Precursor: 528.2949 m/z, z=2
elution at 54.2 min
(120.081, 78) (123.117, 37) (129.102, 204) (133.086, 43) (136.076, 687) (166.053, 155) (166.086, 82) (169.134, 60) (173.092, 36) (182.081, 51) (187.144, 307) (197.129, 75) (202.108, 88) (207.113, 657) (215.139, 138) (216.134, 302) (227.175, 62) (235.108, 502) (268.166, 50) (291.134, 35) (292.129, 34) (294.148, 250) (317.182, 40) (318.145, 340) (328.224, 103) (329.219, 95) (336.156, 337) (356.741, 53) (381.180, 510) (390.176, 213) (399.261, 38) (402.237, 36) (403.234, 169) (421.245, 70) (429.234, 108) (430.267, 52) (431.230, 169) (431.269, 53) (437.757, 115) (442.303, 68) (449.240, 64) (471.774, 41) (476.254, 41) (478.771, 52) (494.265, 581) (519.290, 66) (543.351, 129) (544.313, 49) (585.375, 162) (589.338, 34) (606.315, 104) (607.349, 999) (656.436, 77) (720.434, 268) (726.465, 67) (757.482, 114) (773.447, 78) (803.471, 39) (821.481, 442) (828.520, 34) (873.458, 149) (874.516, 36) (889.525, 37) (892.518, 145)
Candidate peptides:
- YATIILSKM[+15.9949] | secure, 99%
Error: +1.9 ppm | Share of listed intensity explained: 80% | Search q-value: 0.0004 | Source protein: Microsomal glutathione S-transferase 1 (MGST1, P10620) | Protein's organism: Homo sapiens | Residues whose order the peaks leave open: none
Explained peaks:
- Y immonium, 136.076
- y_1, 166.053
- internal-AT, 173.092
- internal-TI-CO, 187.144
- internal-TI-H2O, 197.129
- a_2, 207.113
- internal-TI, 215.139
- internal-SK, 216.134
- internal-II, 227.175
- b_2, 235.108
- y_2, 294.148
- y_3-CH4SO, 317.182
- b_3-H2O, 318.145
- internal-TII, 328.224
- internal-LSK, 329.219
- b_3, 336.156
- y_3, 381.180
- internal-ATII, 399.261
- y_7-H2O(2+), 402.237
- a_4, 421.245
- y_4-CH4SO, 430.267
- b_4-H2O, 431.230
- y_8-H2O(2+), 437.757
- internal-ILSK, 442.303
- b_4, 449.240
- y_4-H2O, 476.254
- y_4, 494.265
- parent-H2O(2+), 519.290
- y_5-CH4SO, 543.351
- b_5-H2O, 544.313
- y_5-H2O, 589.338
- y_5, 607.349
- y_6-CH4SO, 656.436
- y_6, 720.434
- y_7-CH4SO, 757.482
- y_7-H2O, 803.471
- y_7, 821.481
- y_8-CH4SO, 828.520
- y_8-H2O, 874.516
- y_8, 892.518

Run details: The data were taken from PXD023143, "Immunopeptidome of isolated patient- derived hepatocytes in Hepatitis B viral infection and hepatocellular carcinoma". In terms of species, the sample is from Homo sapiens. Keep in mind that nobody digested this sample with a protease before measuring it. For these measurements the instrument was Orbitrap Fusion Lumos and fragmentation was done by HCD.